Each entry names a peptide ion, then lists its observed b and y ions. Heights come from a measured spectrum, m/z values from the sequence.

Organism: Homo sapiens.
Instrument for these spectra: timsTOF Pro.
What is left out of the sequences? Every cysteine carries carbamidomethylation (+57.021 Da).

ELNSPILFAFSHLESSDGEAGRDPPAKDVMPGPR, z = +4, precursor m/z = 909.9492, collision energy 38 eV
243.13[47.5%] [b2]
357.18[42.6%] [b3]
426.25[36.9%] [y4]
444.21[27.9%] [b4]
450.24[11.5%] [y8++]
557.29[43.4%] [y5]
582.81[100.0%] [y11++]
640.33[9.8%] [y12++]
654.35[52.4%] [b6]
656.35[27.1%] [y6]
678.85[43.4%] [b12++]
746.89[22.1%] [y14++]
767.43[9.8%] [b7]
771.38[18.8%] [y7]
875.44[66.4%] [y17++]
976.47[19.7%] [y19++]
1019.98[36.1%] [y20++]
1073.01[54.9%] [b20++]
1084.51[44.3%] [y21++]
1101.52[19.7%] [b21++]
1132.60[25.4%] [b10]
1141.05[41.0%] [y22++]
1164.62[32.8%] [y11]
1253.09[60.6%] [y24++]
1435.68[8.2%] [y27++]

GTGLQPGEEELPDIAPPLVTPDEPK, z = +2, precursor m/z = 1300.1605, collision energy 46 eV
216.10[35.3%] [b3]
373.21[17.7%] [y3]
457.24[100.0%] [b5]
585.29[57.4%] [y5]
686.34[91.2%] [y6]
740.36[58.8%] [b8]
869.40[14.7%] [b9]
998.44[36.8%] [b10]
1092.59[16.2%] [y10]
1111.53[55.9%] [b11]
1163.63[35.3%] [y11]
1436.69[38.2%] [b14]
1488.79[33.8%] [y14]

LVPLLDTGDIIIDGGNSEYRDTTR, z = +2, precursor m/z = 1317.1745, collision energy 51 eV
377.21[32.3%] [y3]
492.24[51.6%] [y4]
924.50[16.1%] [b9]
1037.59[22.6%] [b10]
1255.57[100.0%] [y11]

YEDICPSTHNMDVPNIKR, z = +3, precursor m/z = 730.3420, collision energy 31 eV
293.11[48.9%] [b2]
303.21[11.4%] [y2]
314.20[33.2%] [y5++]
363.73[35.4%] [y6++]
408.14[100.0%] [b3]
521.22[22.3%] [b4]
530.34[9.6%] [y4]
609.25[10.0%] [b10++]
612.32[31.0%] [y10++]
627.39[39.3%] [y5]
662.84[25.8%] [y11++]
681.25[27.1%] [b5]
706.36[40.2%] [y12++]
726.46[14.0%] [y6]
732.28[21.8%] [b12++]
754.89[66.4%] [y13++]
778.31[11.4%] [b6]
834.90[41.5%] [y14++]
841.49[8.7%] [y7]
887.36[21.4%] [b15++]
891.44[28.0%] [y15++]
948.96[45.0%] [y16++]
972.53[29.7%] [y8]
1007.95[23.6%] [b17++]
1013.48[17.9%] [y17++]
1086.57[9.2%] [y9]
1217.49[18.8%] [b10]
1348.53[5.2%] [b11]
1463.56[5.2%] [b12]

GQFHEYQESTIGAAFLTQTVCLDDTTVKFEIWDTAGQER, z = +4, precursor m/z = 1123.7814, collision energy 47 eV
304.16[21.9%] [y2]
331.17[44.8%] [y6++]
489.24[20.9%] [y4]
538.26[48.6%] [y9++]
560.28[37.1%] [y5]
604.25[41.9%] [b10++]
661.33[9.5%] [y6]
676.32[62.8%] [y11++]
689.31[55.2%] [b12++]
724.83[66.7%] [b13++]
760.34[12.4%] [b14++]
762.32[24.8%] [b6]
776.35[100.0%] [y7]
833.88[21.9%] [b15++]
840.42[40.0%] [y14++]
890.38[24.8%] [b7]
890.95[87.6%] [y15++]
940.94[46.7%] [b17++]
962.43[9.5%] [y8]
1019.42[21.9%] [b8]
1055.50[81.9%] [b19++]
1075.52[51.4%] [y9]
1105.03[57.1%] [b20++]
1142.53[11.4%] [y19++]
1192.07[38.1%] [y20++]
1241.59[68.6%] [b22++]
1242.59[27.6%] [y21++]
1299.10[40.0%] [b23++]
1306.62[41.9%] [y22++]
1320.59[21.9%] [b11]
1357.14[82.9%] [y23++]
1413.68[20.0%] [y24++]
1558.26[32.4%] [y27++]

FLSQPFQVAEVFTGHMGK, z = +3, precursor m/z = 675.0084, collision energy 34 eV
204.13[7.6%] [y2]
261.16[23.5%] [b2]
315.66[3.0%] [y6++]
335.17[26.0%] [y3]
348.19[25.8%] [b3]
389.19[12.6%] [y7++]
438.72[13.4%] [y8++]
472.23[52.0%] [y4]
476.25[22.5%] [b4]
503.24[13.4%] [y9++]
529.26[76.3%] [y5]
538.76[24.5%] [y10++]
573.30[22.7%] [b5]
588.30[20.5%] [y11++]
630.30[68.7%] [y6]
652.33[16.7%] [y12++]
720.37[24.5%] [b6]
725.86[15.4%] [y13++]
774.39[88.4%] [y14++]
777.37[100.0%] [y7]
838.42[9.6%] [y15++]
848.43[41.7%] [b7]
876.44[56.1%] [y8]
881.93[15.4%] [y16++]
938.47[12.4%] [y17++]
938.96[17.2%] [b17++]
947.50[5.8%] [b8]
1005.48[54.5%] [y9]
1018.54[5.8%] [b9]
1076.52[47.7%] [y10]
1147.58[5.6%] [b10]
1175.59[26.8%] [y11]
1303.65[5.8%] [y12]
1450.71[12.1%] [y13]
1547.77[2.5%] [y14]

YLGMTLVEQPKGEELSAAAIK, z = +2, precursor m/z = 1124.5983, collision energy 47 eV
334.18[76.5%] [b3]
566.26[19.6%] [b5]
673.42[92.1%] [y7]
778.42[68.6%] [b7]
907.46[86.3%] [b8]
1213.68[68.6%] [y12]
1317.69[78.4%] [b12]
1470.78[100.0%] [y14]

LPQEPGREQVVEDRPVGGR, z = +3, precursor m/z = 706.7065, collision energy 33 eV
321.20[100.0%] [y6++]
378.71[41.0%] [y7++]
468.25[33.3%] [b4]
485.28[34.0%] [y5]
518.26[36.1%] [b9++]
606.33[22.2%] [y11++]
617.33[41.0%] [b11++]
641.38[19.4%] [y6]
681.85[16.7%] [b12++]
778.42[36.1%] [b7]
817.42[16.0%] [b14++]
825.94[31.2%] [y15++]
907.46[25.7%] [b8]
954.49[20.8%] [y17++]

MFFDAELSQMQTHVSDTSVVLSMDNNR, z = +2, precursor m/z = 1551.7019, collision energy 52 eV
289.16[21.4%] [y2]
403.20[100.0%] [y3]
736.30[17.9%] [y6]
849.39[19.6%] [y7]
941.41[41.1%] [b8]
1134.56[53.6%] [y10]
1437.66[19.6%] [y13]

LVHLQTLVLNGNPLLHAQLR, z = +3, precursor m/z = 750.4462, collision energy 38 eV
312.68[88.9%] [y5++]
350.22[67.4%] [b3]
369.22[54.8%] [y6++]
403.25[42.2%] [b7++]
416.26[46.7%] [y3]
463.30[100.0%] [b4]
474.29[40.7%] [y8++]
487.30[28.9%] [y4]
509.33[23.0%] [b9++]
531.31[22.2%] [y9++]
566.35[31.9%] [b10++]
591.36[20.0%] [b5]
594.86[35.5%] [b11++]
616.85[59.3%] [y11++]
624.36[62.9%] [y5]
673.39[8.1%] [y12++]
692.41[46.7%] [b6]
700.41[25.9%] [b13++]
722.92[53.3%] [y13++]
737.44[90.4%] [y6]
779.46[29.6%] [y14++]
805.49[42.2%] [b7]
813.49[9.6%] [b15++]
829.99[20.7%] [y15++]
850.53[23.7%] [y7]
894.02[20.7%] [y16++]
904.56[51.9%] [b8]
947.58[65.9%] [y8]
950.56[39.3%] [y17++]
1017.65[30.4%] [b9]
1019.09[20.0%] [y18++]
1038.11[9.6%] [b19++]
1061.62[15.6%] [y9]
1118.64[19.3%] [y10]
1131.69[24.4%] [b10]
1188.71[20.0%] [b11]
1302.75[43.7%] [b12]
1444.84[8.1%] [y13]

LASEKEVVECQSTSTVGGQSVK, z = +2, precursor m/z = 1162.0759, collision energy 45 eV
272.16[36.4%] [b3]
401.20[27.1%] [b4]
529.30[100.0%] [b5]
575.31[51.2%] [y6]
658.34[51.2%] [b6]
674.38[34.9%] [y7]
757.41[33.3%] [b7]
775.43[15.5%] [y8]
856.48[20.2%] [b8]
862.46[36.4%] [y9]
963.51[8.5%] [y10]
985.52[39.5%] [b9]
1050.54[17.8%] [y11]
1273.61[35.7%] [b11]
1338.63[8.5%] [y13]
1461.69[8.5%] [b13]
1566.74[30.2%] [y15]

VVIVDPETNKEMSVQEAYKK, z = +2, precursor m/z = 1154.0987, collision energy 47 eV
312.23[43.1%] [b3]
438.27[94.8%] [y3]
509.31[72.4%] [y4]
526.32[79.3%] [b5]
752.42[39.6%] [b7]
766.41[17.2%] [y6]
952.51[44.8%] [y8]
1083.55[37.9%] [y9]
1212.59[100.0%] [y10]